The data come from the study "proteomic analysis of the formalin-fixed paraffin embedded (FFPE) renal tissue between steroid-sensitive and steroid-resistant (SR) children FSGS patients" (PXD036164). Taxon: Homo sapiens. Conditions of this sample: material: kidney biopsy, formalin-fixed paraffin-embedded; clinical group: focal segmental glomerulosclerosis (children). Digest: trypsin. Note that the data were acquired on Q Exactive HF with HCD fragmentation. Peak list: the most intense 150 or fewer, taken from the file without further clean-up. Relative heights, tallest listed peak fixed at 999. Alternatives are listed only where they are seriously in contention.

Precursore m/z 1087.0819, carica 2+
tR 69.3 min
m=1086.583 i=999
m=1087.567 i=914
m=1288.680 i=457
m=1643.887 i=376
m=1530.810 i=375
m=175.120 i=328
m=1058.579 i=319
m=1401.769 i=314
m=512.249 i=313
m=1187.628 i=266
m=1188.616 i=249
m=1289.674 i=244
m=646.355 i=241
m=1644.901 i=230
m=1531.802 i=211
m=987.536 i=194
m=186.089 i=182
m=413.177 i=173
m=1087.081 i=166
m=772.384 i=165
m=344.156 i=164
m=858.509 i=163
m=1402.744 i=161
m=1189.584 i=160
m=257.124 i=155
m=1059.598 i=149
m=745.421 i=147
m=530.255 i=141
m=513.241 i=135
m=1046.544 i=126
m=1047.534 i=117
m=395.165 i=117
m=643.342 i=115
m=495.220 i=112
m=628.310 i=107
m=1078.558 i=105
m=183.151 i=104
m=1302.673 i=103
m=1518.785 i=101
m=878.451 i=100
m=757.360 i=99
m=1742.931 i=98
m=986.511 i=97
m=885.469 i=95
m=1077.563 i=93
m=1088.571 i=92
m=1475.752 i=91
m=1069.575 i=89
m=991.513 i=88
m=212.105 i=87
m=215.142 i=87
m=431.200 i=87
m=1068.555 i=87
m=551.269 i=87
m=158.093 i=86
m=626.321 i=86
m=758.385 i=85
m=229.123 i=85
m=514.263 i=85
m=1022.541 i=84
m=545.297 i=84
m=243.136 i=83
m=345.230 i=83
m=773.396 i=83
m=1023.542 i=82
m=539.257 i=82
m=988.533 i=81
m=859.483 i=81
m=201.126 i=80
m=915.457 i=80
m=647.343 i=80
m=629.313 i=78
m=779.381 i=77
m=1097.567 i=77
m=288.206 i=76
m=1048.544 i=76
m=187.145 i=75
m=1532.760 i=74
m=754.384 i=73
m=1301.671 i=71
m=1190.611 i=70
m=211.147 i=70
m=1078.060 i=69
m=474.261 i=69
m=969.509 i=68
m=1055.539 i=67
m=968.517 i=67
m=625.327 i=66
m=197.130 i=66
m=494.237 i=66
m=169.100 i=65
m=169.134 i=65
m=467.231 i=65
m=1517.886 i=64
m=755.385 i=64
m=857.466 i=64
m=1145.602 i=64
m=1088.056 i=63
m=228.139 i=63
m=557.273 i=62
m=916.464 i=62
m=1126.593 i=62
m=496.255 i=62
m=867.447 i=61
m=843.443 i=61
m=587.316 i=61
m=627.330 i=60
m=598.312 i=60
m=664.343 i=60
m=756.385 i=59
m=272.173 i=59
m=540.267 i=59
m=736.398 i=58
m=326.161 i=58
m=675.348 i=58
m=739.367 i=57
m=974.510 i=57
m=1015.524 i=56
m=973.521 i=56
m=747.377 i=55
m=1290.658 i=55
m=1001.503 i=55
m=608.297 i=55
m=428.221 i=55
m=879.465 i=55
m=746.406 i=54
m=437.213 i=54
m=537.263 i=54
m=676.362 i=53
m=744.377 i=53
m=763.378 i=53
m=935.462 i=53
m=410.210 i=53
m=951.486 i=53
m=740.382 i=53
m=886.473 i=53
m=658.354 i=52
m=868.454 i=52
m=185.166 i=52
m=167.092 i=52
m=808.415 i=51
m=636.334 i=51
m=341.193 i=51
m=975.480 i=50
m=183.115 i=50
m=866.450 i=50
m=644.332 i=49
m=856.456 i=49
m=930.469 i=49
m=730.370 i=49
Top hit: [Carbamidomethyl]-GAASSVLELTEAELVTAEAVR [0.50]
Measured neutral mass: 2172.149 Da
Ions assigned:
mz,ion
158.09,a2
175.12,y1
186.09,b2
243.14,int. LE
257.12,b3
344.16,b4
345.23,y3
413.18,b5-H2O
474.26,y4
512.25,b6-H2O
530.26,b6
545.30,y5
625.33,b7-H2O
636.33,y12-NH3 2+
643.34,b7
646.36,y6
745.42,y7
754.38,b8-H2O
755.39,b8-H2O isotope
756.39,b8-H2O 2nd isotope
772.38,b8
858.51,y8
867.45,b9-H2O
868.45,b9-H2O isotope
885.47,b9
886.47,b9 isotope
968.52,b10-H2O
986.51,b10
987.54,y9
988.53,y9 isotope
1058.58,y10
1078.56,precursor-NH3 2+
1097.57,b11-H2O
1187.63,y11
1288.68,y12
1289.67,y12 isotope
1401.77,y13
1530.81,y14
1531.80,y14 isotope
1643.89,y15
1644.90,y15 isotope
1742.93,y16